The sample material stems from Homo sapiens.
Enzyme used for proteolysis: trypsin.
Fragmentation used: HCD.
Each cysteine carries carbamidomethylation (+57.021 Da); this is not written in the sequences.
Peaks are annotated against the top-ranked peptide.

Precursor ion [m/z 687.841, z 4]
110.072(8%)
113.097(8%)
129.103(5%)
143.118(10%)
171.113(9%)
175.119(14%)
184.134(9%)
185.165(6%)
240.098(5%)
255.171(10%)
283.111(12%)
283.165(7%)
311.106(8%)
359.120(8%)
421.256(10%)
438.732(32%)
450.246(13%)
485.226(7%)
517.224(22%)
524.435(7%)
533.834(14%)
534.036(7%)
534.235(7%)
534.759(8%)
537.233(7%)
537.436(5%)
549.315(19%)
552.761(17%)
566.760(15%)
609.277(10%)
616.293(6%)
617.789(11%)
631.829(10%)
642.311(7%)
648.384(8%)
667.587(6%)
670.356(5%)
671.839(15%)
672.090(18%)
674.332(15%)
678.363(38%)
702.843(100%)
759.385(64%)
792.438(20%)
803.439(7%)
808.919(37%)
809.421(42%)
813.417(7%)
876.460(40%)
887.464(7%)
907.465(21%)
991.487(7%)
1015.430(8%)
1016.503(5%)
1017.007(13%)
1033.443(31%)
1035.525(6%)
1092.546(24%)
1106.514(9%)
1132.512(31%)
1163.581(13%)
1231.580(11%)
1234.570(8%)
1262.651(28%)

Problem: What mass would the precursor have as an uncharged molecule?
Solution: In daltons, 2747.335, from (m/z − 1.00728) × 4.

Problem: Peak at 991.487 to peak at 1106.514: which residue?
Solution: The gap equals 115.027 and corresponds to aspartate (D), which has a residue mass of 115.027.

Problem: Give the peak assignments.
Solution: y1 +R (175.119) | y3 +FV (421.256) | y7 (876.460) | y7++ (438.732) | y8 +D (991.487) | y9 +D (1106.514) | y10 +Q (1234.570) | y10++ (617.789) | y11++ +I (674.332) | y12++ +G (702.843) | y13++ +L (759.385) | y14++ +V (808.919) | y19++ (1016.503) | y23+++ (813.417) | b2 +M[Oxidation]Y (311.106) | b10 (1033.443) | b10++ (517.224) | b11 +V (1132.512) | b11++ (566.760) | b12 +V (1231.580) | b12++ (616.293) | y10-NH3++ (609.277) | b10-H2O (1015.430) | a2 (283.111) | precursor-CH4SO++++ (671.839) | int VA-CO (143.118) | int VA (171.113) | int QDD (359.120) | Imm-H (110.072) | precursor-CH4SO++++ 13C (672.090) | y14++ 13C (809.421) | y19++ 13C (1017.007)

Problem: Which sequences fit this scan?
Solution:
  M[Oxidation]YVAHVGDSGVVLGIQDDPKDDFVR (99%)

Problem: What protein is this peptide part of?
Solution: Protein phosphatase 1D (PPM1D, O15297), residues 185 to 209.

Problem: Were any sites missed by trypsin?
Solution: Missed cleavages: 1; C-terminal to K20.

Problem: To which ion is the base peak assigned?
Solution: The ion y12++ gives the peak at m/z 702.843; it corresponds to the last 12 residues (GIQDDPKDDFVR), charge 2+.

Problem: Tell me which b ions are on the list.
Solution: b2, b10, b11 and b12.